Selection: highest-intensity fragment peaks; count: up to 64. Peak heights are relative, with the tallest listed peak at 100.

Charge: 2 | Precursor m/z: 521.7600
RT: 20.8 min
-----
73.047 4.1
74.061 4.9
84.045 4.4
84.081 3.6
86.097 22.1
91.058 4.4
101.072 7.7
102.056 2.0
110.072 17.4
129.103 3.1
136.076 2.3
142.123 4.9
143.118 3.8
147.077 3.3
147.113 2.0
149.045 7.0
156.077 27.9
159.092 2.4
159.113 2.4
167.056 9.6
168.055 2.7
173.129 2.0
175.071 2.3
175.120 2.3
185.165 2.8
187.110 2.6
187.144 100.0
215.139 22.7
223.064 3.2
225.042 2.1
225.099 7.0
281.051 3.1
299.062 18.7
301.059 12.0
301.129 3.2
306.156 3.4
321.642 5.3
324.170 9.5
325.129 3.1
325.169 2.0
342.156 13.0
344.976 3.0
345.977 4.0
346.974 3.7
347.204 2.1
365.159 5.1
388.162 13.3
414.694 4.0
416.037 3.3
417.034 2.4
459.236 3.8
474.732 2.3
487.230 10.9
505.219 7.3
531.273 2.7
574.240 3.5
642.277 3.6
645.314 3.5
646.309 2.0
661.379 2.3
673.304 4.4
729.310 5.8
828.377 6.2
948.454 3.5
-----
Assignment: TIVSHYWH
Estimated confidence: secure
Other possibilities: none
Formula: C50H67N13O12
Monoisotopic mass: 1041.5032 Da
Share of listed intensity explained: 62%
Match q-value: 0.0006
Observed mass: 1041.505 Da
Cleavage: one end was not made by the enzyme
Residues whose order the peaks leave open: T1-I2
Peak labels:
  187.144 a2
  156.077 y1
  215.139 b2
  86.097 immonium L/I
  110.072 immonium H
  388.162 internal-SHY
  342.156 y2
  487.230 internal-VSHY
  505.219 y3
  225.099 internal-SH
  828.377 y6
  729.310 y5
  321.642 y4++
  365.159 y5++
  74.061 a1
  414.694 y6++
  642.277 y4
  574.240 internal-SHYW
  301.129 internal-HY
  159.092 immonium W
  136.076 immonium Y

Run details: The specimen is from Drosophila melanogaster. Sample details: material: larval hemolymph; genotype: fat body Mgat2-V5-TurboID (Golgi-targeted); treatment: wing disc ablation. Protease used: trypsin. Instrument: Q Exactive, HCD.